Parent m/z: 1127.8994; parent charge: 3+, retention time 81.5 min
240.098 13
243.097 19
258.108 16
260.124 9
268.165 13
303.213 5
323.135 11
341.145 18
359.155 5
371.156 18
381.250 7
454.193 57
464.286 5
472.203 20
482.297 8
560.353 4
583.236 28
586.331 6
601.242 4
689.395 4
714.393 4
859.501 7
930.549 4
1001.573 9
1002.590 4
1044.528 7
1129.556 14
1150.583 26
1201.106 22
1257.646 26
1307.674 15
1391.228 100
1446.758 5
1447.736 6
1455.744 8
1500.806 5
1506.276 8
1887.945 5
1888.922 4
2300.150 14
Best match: [Acetyl]-AEQTEPAVITPAMLEEEEQLEAAGLEKERK - 0.99
Modified residues: acetylation on the N-terminus
Elemental formula: C144H237N37O54S
Backbone bonds with an ion: 15 of 29
Source protein: Lymphocyte-specific helicase (Hells, Q60848)
Organism: Mus musculus
Neutral mass: 3380.676 Da
Explained peaks: 240.098 is int EQ-H2O, 243.097 is b2, 258.108 is int EQ, 268.165 is int PAV, 303.213 is y2, 341.145 is int EQT-H2O, 359.155 is int EQT, 371.156 is b3, 381.250 is int PAVI, 454.193 is b4-H2O, 472.203 is b4, 482.297 is int PAVIT, 560.353 is y4, 583.236 is b5-H2O, 601.242 is b5, 689.395 is y5, 859.501 is y7, 930.549 is y8, 1001.573 is y9, 1150.583 is y20 2+, 1201.106 is y21 2+, 1257.646 is y22 2+, 1391.228 is y25 2+, 1446.758 is y26-H2O 2+, 1455.744 is y26 2+, 1500.806 is y13, 1506.276 is y27 2+, 1887.945 is y16, 2300.150 is y20

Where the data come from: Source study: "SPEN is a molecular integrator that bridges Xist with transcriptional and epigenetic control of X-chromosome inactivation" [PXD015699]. This one is from Mus musculus. Experimental condition: material: nuclear extract; extract: GFP-trap immunoprecipitate. The protease here was trypsin. Fragmentation by HCD; spectra measured on Q Exactive HF-X.